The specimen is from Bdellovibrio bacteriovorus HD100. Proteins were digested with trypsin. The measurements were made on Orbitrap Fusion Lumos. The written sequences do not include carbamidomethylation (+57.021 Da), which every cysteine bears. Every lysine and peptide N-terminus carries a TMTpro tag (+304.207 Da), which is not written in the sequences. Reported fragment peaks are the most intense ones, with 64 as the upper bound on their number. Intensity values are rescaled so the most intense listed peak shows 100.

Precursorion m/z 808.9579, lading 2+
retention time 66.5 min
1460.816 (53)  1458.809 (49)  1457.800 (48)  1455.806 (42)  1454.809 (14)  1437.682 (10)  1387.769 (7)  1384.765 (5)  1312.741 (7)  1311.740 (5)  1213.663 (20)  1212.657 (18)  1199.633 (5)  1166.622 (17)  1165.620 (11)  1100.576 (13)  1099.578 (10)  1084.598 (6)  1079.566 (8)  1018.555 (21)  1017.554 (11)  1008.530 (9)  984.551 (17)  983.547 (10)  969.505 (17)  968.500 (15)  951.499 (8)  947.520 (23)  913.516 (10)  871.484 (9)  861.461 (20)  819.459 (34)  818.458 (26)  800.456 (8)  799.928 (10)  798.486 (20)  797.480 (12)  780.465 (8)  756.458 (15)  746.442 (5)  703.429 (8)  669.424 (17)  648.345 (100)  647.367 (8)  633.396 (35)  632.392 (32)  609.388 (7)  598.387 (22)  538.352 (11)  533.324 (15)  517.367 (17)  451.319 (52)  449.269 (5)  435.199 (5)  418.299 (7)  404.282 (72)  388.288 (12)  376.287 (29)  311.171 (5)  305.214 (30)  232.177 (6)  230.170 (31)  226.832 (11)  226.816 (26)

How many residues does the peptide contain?
The peptide is 9 residues long.

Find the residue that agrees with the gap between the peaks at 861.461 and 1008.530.
With a residue mass of 147.068, phenylalanine (F) matches the gap of 147.069.

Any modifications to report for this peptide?
No.

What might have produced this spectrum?
1. LDNVDFASK (prob. 0.99)

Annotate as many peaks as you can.
451.319 y1, 538.352 y2, 609.388 y3, 756.458 y4, 871.484 y5, 1084.598 y7, 1199.633 y8, 418.299 b1, 533.324 b2, 647.367 b3, 746.442 b4, 861.461 b5, 1008.530 b6, 1079.566 b7, 800.456 p-NH3^2+, 305.214 cleaved tag
Another precursor seems to contribute: VIDADQAFK [z=2] - 517.367 b2, 598.387 y2, 632.392 b3, 669.424 y3, 703.429 b4, 797.480 y4, 818.458 b5, 983.547 y6, 1017.554 b7